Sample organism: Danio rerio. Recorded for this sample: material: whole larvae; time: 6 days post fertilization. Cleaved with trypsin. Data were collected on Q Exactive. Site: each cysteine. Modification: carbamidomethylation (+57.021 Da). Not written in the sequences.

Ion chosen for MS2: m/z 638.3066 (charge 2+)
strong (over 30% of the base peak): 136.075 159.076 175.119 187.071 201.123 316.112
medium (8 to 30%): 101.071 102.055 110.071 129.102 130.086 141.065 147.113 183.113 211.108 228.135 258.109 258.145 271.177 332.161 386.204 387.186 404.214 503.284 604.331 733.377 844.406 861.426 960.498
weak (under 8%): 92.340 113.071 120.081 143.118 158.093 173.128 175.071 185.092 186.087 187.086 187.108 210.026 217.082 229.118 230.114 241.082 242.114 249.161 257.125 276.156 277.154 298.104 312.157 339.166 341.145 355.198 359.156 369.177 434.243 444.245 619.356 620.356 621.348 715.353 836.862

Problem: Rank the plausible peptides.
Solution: GEEVQETVQEK
Assignment confidence: 0.99

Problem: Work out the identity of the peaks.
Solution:
147.113,y1
276.156,y2
404.214,y3
503.284,y4
604.331,y5
733.377,y6
861.426,y7
960.498,y8
187.071,b2
316.112,b3
129.102,y1-H2O
130.086,y1-NH3
258.145,y2-H2O
386.204,y3-H2O
387.186,y3-NH3
715.353,y6-H2O
844.406,y7-NH3
298.104,b3-H2O
159.076,a2
173.128,int(TV-CO)
183.113,int(TV-H2O)
201.123,int(TV)
211.108,int(EV-H2O)
228.135,int(VQ)
229.118,int(EV)
230.114,int(QE-CO)
258.109,int(QE)
341.145,int(QET-H2O)
359.156,int(QET)
101.071,Q immonium
102.055,E immonium

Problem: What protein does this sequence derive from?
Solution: Neurofilament medium chain a (nefma, F1QCR7), residues 822 to 832.

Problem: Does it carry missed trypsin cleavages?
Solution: It has none.

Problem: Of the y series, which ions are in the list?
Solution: y1, y2, y3, y4, y5, y6, y7 and y8.

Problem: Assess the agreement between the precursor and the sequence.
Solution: m/z calculated: 638.3068. Resulting error: -0.3 ppm.